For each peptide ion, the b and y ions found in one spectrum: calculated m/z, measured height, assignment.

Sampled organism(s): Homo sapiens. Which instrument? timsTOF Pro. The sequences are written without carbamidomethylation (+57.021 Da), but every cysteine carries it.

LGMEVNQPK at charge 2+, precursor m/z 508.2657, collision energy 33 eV
244.166 = 1000 = y2+
431.196 = 535 = b4+
486.267 = 341 = y4+
585.336 = 969 = y5+
644.307 = 760 = b6+
714.378 = 915 = y6+
772.366 = 78 = b7+
845.419 = 628 = y7+
902.440 = 504 = y8+

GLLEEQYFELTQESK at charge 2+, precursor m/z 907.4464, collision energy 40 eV
284.197 = 1000 = b3+
413.239 = 455 = b4+
491.246 = 487 = y4+
542.282 = 468 = b5+
592.294 = 377 = y5+
670.341 = 428 = b6+
705.378 = 442 = y6+
833.404 = 747 = b7+
834.420 = 422 = y7+
980.472 = 253 = b8+
981.489 = 448 = y8+
1109.515 = 65 = b9+
1144.552 = 370 = y9+
1222.599 = 253 = b10+
1272.611 = 396 = y10+
1401.653 = 234 = y11+

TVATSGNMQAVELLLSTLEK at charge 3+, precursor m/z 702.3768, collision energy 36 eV
272.160 = 762 = b3+
460.240 = 954 = b5+
490.287 = 504 = y4+
577.319 = 422 = y5+
631.305 = 1000 = b7+
690.403 = 679 = y6+
762.345 = 486 = b8+
803.487 = 477 = y7+
890.404 = 376 = b9+
916.571 = 523 = y8+
961.441 = 844 = b10+
1045.614 = 339 = y9+
1144.682 = 101 = y10+
1215.719 = 431 = y11+

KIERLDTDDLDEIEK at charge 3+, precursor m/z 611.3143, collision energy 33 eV
389.239 = 469 = y3+
486.261 = 591 = b8++
543.775 = 931 = b9++
600.317 = 652 = b10++
657.830 = 739 = b11++
722.352 = 1000 = b12++
731.357 = 835 = y12++
746.393 = 409 = y6+
755.441 = 461 = b6+
795.878 = 965 = y13++
843.415 = 391 = b14++
852.420 = 913 = y14++
861.420 = 426 = y7+
1077.495 = 739 = y9+
1443.696 = 374 = b12+

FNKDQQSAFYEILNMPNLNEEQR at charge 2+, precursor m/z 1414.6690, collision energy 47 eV
633.299 = 314 = b5+
788.390 = 800 = y6+
999.485 = 786 = y8+
1130.526 = 1000 = y9+
1229.559 = 571 = b10+
1244.569 = 300 = y10+
1357.653 = 357 = y11+
1358.601 = 757 = b11+
1470.737 = 643 = y12+

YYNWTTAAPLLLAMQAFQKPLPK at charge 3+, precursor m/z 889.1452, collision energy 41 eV
327.134 = 345 = b2+
441.177 = 508 = b3+
454.302 = 498 = y4+
582.397 = 340 = y5+
627.256 = 350 = b4+
710.456 = 416 = y6+
728.304 = 310 = b5+
742.937 = 533 = y13++
829.352 = 46 = b6+
848.005 = 533 = y15++
883.523 = 1000 = y16++
900.389 = 228 = b7+
919.042 = 482 = y17++
928.561 = 228 = y8+
969.566 = 538 = y18++
971.426 = 173 = b8+
1020.090 = 371 = y19++
1056.620 = 300 = y9+
1113.129 = 305 = y20++
1170.151 = 498 = y21++
1187.661 = 371 = y10+
1258.698 = 46 = y11+

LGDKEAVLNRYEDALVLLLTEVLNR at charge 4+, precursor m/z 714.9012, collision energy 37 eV
402.246 = 398 = y3+
414.235 = 737 = b4+
501.314 = 246 = y4+
630.357 = 357 = y5+
731.405 = 532 = y6+
752.376 = 795 = b13++
787.894 = 1000 = b14++
826.467 = 269 = b8+
844.436 = 240 = b15++
844.489 = 421 = y7+
893.970 = 684 = b16++
940.510 = 339 = b9+
957.573 = 53 = y8+
1169.725 = 479 = y10+

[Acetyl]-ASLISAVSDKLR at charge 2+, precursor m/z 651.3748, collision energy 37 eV
314.171 = 649 = b3+
514.287 = 448 = b5+
585.324 = 136 = b6+
684.393 = 357 = b7+
717.425 = 1000 = y6+
771.425 = 506 = b8+
788.462 = 468 = y7+
988.579 = 896 = y9+
1014.547 = 136 = b10+
1101.663 = 630 = y10+

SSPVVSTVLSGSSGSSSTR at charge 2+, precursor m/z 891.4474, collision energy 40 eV
272.124 = 667 = b3+
371.193 = 667 = b4+
470.261 = 493 = b5+
594.284 = 361 = y6+
757.409 = 285 = b8+
768.348 = 569 = y8+
825.370 = 556 = y9+
870.493 = 583 = b9+
912.402 = 500 = y10+
957.525 = 312 = b10+
1025.486 = 1000 = y11+
1124.554 = 458 = y12+
1312.634 = 549 = y14+
1411.702 = 569 = y15+

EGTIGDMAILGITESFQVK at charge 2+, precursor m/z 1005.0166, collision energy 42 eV
573.251 = 333 = b6+
608.340 = 471 = y5+
704.292 = 918 = b7+
737.383 = 618 = y6+
775.329 = 301 = b8+
838.430 = 634 = y7+
888.413 = 715 = b9+
951.515 = 398 = y8+
1001.497 = 585 = b10+
1008.536 = 1000 = y9+
1058.519 = 642 = b11+
1121.620 = 618 = y10+
1171.603 = 374 = b12+
1234.704 = 293 = y11+
1305.741 = 895 = y12+
1436.782 = 406 = y13+
1608.830 = 285 = y15+

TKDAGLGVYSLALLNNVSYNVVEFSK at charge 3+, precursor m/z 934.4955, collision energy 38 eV
345.177 = 390 = b3+
381.213 = 567 = y3+
510.256 = 396 = y4+
588.817 = 689 = b12++
609.324 = 524 = y5+
645.359 = 457 = b13++
701.901 = 598 = b14++
708.393 = 213 = y6+
742.409 = 512 = b8+
758.922 = 274 = b15++
813.430 = 817 = y14++
815.944 = 561 = b16++
822.436 = 518 = y7+
865.478 = 524 = b17++
905.473 = 348 = b9+
908.994 = 1000 = b18++
985.499 = 335 = y8+
992.505 = 360 = b10+
1072.531 = 488 = y9+
1171.599 = 433 = y10+
1176.626 = 335 = b12+
1286.668 = 305 = y24++
1289.710 = 116 = b13+
1402.794 = 439 = b14+

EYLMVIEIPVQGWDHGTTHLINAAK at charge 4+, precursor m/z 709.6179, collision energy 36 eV
293.113 = 903 = b2+
406.197 = 779 = b3+
516.314 = 575 = y5+
636.306 = 80 = b5+
749.390 = 478 = b6+
760.884 = 726 = y14++
824.913 = 487 = y15++
867.505 = 283 = y8+
878.433 = 867 = b7+
922.974 = 1000 = y17++
968.552 = 80 = y9+
1025.574 = 549 = y10+

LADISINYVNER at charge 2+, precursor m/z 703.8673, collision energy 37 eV
300.155 = 718 = b3+
517.273 = 1000 = y4+
680.336 = 882 = y5+
794.379 = 812 = y6+
907.463 = 894 = y7+
994.495 = 871 = y8+
1107.579 = 929 = y9+
1222.606 = 659 = y10+

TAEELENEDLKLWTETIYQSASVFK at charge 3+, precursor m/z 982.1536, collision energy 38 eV
431.177 = 556 = b4+
480.282 = 126 = y4+
544.261 = 377 = b5+
551.319 = 159 = y5+
572.306 = 530 = y10++
638.351 = 483 = y6+
673.304 = 384 = b6+
687.351 = 537 = y12++
693.343 = 569 = b12++
766.409 = 596 = y7+
780.391 = 576 = y13++
786.383 = 1000 = b13++
787.347 = 384 = b7+
836.907 = 497 = b14++
900.980 = 490 = y15++
901.428 = 801 = b15++
916.389 = 166 = b8+
929.473 = 371 = y8+
957.522 = 477 = y16++
1008.494 = 583 = b17++
1042.557 = 298 = y9+
1136.578 = 517 = y19++
1143.604 = 430 = y10+
1144.500 = 172 = b10+
1154.055 = 497 = b19++
1201.100 = 556 = y20++
1257.642 = 708 = y21++
1272.647 = 324 = y11+
1373.695 = 331 = y12+